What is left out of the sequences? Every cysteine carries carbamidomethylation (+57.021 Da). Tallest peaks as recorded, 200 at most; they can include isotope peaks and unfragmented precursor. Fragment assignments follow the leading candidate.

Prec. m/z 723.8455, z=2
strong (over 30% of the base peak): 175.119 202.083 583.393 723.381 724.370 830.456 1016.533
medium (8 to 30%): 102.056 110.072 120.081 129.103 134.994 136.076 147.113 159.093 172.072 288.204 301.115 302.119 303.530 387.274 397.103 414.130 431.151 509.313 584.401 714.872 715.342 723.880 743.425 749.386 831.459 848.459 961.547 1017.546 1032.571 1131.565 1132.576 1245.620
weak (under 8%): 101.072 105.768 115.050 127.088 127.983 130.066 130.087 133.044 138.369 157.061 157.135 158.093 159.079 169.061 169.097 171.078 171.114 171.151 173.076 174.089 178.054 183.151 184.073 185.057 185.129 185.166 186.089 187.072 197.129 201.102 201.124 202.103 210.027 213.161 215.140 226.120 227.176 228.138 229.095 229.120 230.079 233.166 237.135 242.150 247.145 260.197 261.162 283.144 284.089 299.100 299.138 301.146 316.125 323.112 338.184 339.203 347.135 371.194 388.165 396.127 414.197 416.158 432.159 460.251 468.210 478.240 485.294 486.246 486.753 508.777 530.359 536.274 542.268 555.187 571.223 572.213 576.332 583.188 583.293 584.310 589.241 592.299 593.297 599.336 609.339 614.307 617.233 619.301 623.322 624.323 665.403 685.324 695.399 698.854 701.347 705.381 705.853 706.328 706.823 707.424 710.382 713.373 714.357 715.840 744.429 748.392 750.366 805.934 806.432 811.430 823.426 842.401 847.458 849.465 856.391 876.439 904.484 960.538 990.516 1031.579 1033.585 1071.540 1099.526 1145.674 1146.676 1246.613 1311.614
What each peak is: 175.119 y1 +R, 288.204 y2 +I, 387.274 y3 +V, 583.393 y5 +PV, 743.425 y6 +C, 830.456 y7 +S, 1016.533 y8 +W, 508.777 y8^2, 1131.565 y9 +D, 202.083 b2 +SN, 316.125 b3 +N, 431.151 b4 +D, 617.233 b5 +W, 158.093 y1-17, 614.307 y10-18^2, 184.073 b2-18, 185.057 b2-17, 299.100 b3-17, 414.130 b4-17, 174.089 a2, 589.241 a5, 185.166 int(VI-28), 197.129 int(PV), 213.161 int(VI), 229.095 int(NN), 230.079 int(ND), 416.158 int(NDW), 133.044 Imm-C(cam), 159.093 Imm-W, 584.401 y5 M+1, 744.429 y6 M+1, 831.459 y7 M+1, 1132.576 y9 M+1
Hits:
1. SNNDWSCPVVIR (99%)
PTMs: only the fixed ones | Elemental formula: C61H95N19O20S | Backbone bonds with an ion: 9 of 11 | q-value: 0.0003 | Protein: Alpha-ketoacid dehydrogenase subunit beta (KB449_10445, A0ABT6THG0) | Position in protein: 105-116 | Measured neutral mass: 1445.676 Da | Order not fixed by the main ion series: S1-N2, P8-V9

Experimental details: This sample is of Cohnella sp. origin. Recorded for this sample: strain: 56 VKM B-36720; genome: JAZDQE000000000; material: culture supernatant (secretome); extract: in-gel tryptic digest. Peptides were produced with trypsin as the protease. Tandem mass spectra were obtained on Q Exactive HF by means of HCD fragmentation.